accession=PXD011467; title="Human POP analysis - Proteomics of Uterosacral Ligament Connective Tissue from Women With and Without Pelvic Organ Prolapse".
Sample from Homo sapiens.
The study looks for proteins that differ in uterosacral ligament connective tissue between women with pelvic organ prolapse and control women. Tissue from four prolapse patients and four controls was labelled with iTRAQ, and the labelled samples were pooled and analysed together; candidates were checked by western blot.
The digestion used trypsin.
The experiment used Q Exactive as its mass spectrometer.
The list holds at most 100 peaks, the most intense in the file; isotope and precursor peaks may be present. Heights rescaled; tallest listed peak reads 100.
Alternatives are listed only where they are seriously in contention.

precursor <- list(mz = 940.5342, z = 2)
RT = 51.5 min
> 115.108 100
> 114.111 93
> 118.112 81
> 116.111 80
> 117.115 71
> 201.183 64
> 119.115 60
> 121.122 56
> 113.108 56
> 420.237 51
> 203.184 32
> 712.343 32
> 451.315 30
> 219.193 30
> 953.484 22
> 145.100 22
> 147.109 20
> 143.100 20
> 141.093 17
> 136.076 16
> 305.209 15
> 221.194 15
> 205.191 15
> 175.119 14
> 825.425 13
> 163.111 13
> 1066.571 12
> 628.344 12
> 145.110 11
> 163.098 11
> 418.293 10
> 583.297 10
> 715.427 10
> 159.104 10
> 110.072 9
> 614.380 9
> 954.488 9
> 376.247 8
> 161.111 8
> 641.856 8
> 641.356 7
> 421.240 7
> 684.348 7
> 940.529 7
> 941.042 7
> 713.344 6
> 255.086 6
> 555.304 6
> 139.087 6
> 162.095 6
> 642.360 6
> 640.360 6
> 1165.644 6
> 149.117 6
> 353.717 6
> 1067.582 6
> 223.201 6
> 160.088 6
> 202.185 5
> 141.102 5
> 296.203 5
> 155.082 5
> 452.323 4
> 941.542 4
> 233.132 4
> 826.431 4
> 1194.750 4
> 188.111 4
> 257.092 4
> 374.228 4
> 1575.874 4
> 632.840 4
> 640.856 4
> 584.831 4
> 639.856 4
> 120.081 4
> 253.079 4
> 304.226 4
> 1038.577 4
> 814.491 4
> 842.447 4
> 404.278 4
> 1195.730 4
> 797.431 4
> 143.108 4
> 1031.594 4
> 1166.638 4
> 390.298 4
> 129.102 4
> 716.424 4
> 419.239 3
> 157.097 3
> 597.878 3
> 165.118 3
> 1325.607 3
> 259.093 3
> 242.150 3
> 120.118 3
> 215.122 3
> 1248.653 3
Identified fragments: reporter 113.11; reporter 114.11; reporter 115.11; reporter 116.11; reporter 117.12; reporter 118.11; reporter 119.12; reporter 120.12; reporter 121.12; immonium Y 136.08; tag ion 305.21; b1 420.24; b1 M+1 421.24; y1 451.32; y1 M+1 452.32; a2 555.30; b2 583.30; y2 614.38; a3 684.35; b3 712.34; b3 M+1 713.34; y3 715.43; y3 M+1 716.42; a4 797.43; y4 814.49; b4 825.43; b4 M+1 826.43; prec^2 940.53; b5 953.48; b5 M+1 954.49; a6 1038.58; b6 1066.57; b6 M+1 1067.58; b7 1165.64; b7 M+1 1166.64
Proposed peptide: [+304.2054]-DYELQLVTYK[+304.2054], 99%
PTMs: an iTRAQ 8-plex tag on the N-terminus and an iTRAQ 8-plex tag on K10
Chemical formula: C73[13C]14H138N18[15N]2O25
Calculated mass: 1879.0552 Da
Precursor error: -0.7 ppm
Intensity explained: 62%
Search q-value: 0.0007
From protein: Plectin (PLEC, Q15149)
Precursor neutral mass: 1879.054 Da
Stretches of unproven order: none